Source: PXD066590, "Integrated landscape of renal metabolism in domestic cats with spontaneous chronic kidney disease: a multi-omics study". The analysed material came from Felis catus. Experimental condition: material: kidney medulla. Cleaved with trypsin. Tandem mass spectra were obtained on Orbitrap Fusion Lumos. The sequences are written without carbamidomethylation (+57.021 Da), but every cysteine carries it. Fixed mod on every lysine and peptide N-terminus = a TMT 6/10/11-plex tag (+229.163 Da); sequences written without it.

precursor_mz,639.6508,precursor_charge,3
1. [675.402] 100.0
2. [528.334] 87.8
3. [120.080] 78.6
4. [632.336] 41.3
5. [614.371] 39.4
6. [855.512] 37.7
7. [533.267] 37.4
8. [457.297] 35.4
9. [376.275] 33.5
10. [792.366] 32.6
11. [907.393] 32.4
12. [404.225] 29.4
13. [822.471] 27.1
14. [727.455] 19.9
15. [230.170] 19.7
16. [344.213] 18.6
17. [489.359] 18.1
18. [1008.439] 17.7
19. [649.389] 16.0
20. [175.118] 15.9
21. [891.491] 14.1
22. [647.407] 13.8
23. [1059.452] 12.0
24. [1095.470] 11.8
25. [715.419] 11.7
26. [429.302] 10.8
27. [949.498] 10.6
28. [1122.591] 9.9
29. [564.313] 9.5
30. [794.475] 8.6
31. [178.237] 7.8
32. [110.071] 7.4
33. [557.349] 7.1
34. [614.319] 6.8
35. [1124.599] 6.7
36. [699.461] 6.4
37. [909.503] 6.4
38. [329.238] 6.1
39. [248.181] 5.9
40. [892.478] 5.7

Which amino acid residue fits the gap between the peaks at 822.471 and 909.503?
The gap amounts to 87.032; the matching residue is serine (S) at residue mass 87.032.

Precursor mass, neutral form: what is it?
1915.931 Da [(m/z − 1.00728) × 3].

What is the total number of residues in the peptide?
It contains 15 residues.

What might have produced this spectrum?
NIAFFSTN[+0.9840]CVEGTAR (prob. 99%)

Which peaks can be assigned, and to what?
imm. F = 120.080; y1 = 175.118; whole tag = 230.170; b1 = 344.213; y4 = 404.225; a2 = 429.302; b2 = 457.297; b3 = 528.334; y5 = 533.267; y6-H2O = 614.319; y6 = 632.336; a4 = 647.407; b4 = 675.402; y7 = 792.366; a5 = 794.475; b5 = 822.471; b6-H2O = 891.491; b6-NH3 = 892.478; y8 = 907.393; b6 = 909.503; y9 = 1008.439; y10 = 1095.470

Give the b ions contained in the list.
b1, b2, b3, b4, b5 and b6.

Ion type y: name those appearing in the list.
y1, y4, y5, y6, y7, y8, y9 and y10.